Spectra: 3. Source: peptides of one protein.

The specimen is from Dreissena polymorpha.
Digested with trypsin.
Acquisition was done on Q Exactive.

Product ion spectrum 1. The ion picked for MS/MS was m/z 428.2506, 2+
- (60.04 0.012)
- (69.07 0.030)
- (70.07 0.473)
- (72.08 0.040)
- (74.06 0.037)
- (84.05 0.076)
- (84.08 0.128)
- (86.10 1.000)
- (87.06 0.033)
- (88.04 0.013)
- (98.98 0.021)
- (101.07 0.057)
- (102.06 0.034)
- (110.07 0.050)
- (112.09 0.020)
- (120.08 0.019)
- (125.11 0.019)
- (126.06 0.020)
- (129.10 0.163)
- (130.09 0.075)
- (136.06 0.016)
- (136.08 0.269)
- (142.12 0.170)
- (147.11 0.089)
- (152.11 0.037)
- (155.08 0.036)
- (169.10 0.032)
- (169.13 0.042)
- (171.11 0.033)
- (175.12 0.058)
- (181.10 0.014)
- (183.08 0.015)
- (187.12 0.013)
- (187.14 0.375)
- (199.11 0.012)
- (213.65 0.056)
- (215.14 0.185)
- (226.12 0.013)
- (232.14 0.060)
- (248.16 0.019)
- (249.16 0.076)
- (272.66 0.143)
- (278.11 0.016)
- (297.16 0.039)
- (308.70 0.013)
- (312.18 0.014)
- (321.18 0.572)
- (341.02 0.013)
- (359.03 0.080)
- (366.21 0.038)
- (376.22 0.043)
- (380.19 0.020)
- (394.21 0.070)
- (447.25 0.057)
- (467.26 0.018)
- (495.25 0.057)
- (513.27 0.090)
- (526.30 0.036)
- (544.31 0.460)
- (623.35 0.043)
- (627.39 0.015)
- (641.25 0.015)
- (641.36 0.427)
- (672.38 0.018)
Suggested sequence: ITPPAGATK - 0.99
Assignments: 86.10 (imm(L/I)), 321.18 (y7++), 70.07 (imm(P)), 544.31 (y6), 641.36 (y7), 187.14 (a2), 215.14 (b2), 129.10 (y1-H2O), 272.66 (y6++), 84.08 (imm(K-NH3)), 147.11 (y1), 130.09 (y1-NH3), 394.21 (PPAGA internal), 447.25 (y5), 495.25 (PPAGAT internal), 376.22 (y4), 623.35 (y7-H2O), 297.16 (PAGA internal), 74.06 (imm(T)), 526.30 (y6-H2O), 171.11 (TP-CO internal), 169.10 (PA internal), 248.16 (y2), 181.10 (TP-H2O internal), 312.18 (y7-H2O++), 226.12 (PAG internal), 199.11 (TP internal)

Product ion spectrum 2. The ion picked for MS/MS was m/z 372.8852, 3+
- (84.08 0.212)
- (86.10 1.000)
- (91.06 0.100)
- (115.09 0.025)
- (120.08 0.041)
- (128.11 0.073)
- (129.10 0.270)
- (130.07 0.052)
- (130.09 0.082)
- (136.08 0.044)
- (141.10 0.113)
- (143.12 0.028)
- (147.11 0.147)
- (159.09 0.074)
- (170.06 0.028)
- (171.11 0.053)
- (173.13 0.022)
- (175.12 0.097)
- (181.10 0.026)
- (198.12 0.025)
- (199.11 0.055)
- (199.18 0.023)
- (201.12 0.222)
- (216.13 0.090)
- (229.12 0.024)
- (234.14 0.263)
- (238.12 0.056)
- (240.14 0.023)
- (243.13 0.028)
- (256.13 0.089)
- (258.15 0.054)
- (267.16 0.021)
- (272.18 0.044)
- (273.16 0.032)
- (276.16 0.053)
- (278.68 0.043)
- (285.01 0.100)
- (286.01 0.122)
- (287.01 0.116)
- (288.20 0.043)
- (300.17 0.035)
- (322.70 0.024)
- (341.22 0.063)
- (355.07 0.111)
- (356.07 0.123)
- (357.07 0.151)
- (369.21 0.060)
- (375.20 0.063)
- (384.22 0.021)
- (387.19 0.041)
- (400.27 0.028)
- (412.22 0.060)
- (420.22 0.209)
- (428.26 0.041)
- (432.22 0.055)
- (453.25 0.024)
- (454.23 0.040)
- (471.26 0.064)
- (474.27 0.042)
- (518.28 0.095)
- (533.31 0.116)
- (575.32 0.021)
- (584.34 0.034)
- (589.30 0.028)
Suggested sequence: SKPTGIIWSK - 0.99
Assignments: 86.10 (imm(L/I)), 129.10 (y1-H2O), 234.14 (y2), 84.08 (imm(K-NH3)), 420.22 (y3), 147.11 (y1), 533.31 (y4), 216.13 (b2), 256.13 (PTG internal), 130.09 (y1-NH3), 159.09 (imm(W)), 471.26 (b5), 369.21 (PTGI internal), 238.12 (PTG-H2O internal), 199.11 (b2-NH3), 171.11 (GI internal), 272.18 (IW-CO internal), 454.23 (b5-NH3), 300.17 (IW internal), 584.34 (b6), 143.12 (GI-CO internal), 198.12 (b2-H2O), 453.25 (b5-H2O), 267.16 (y4++), 384.22 (KPTG internal)

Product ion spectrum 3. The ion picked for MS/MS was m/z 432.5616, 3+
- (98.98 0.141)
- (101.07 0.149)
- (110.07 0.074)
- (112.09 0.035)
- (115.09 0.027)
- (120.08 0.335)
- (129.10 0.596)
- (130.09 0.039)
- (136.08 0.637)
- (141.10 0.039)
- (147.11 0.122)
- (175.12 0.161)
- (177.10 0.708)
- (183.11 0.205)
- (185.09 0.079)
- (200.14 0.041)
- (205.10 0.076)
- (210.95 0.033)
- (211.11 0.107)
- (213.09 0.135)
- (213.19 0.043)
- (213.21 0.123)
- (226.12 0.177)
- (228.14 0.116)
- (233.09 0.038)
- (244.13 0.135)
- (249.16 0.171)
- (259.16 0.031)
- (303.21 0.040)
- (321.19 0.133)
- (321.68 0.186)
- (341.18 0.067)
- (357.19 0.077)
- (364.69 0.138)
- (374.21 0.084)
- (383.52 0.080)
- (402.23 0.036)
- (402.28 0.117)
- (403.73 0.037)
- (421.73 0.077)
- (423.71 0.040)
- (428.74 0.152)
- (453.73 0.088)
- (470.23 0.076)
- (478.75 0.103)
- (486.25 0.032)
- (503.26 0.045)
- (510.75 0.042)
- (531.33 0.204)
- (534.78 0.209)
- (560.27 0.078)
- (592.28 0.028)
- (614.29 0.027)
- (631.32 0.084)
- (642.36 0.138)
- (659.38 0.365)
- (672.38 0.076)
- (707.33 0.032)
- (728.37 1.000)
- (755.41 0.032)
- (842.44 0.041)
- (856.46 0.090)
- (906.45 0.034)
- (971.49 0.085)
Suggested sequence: INPDKPQEQAR - 0.99
Assignments: 728.37 (y6), 534.78 (y9++), 175.12 (y1), 428.74 (y7++), 101.07 (imm(Q)), 364.69 (y6++), 228.14 (b2), 211.11 (b2-NH3), 856.46 (y7), 971.49 (y8), 631.32 (y5), 374.21 (y3), 357.19 (y3-NH3), 341.18 (PDK internal), 503.26 (y4), 200.14 (a2), 112.09 (imm(R-NH3)), 486.25 (y8++), 614.29 (y5-NH3)

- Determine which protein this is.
  Methenyltetrahydrofolate synthase domain-containing protein (DPMN_070751, A0A9D3Z3N2).

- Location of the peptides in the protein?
  INPDKPQEQAR (101-111), ITPPAGATK (136-144), SKPTGIIWSK (255-264).

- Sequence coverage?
  30 of 326 residues, which is 9%.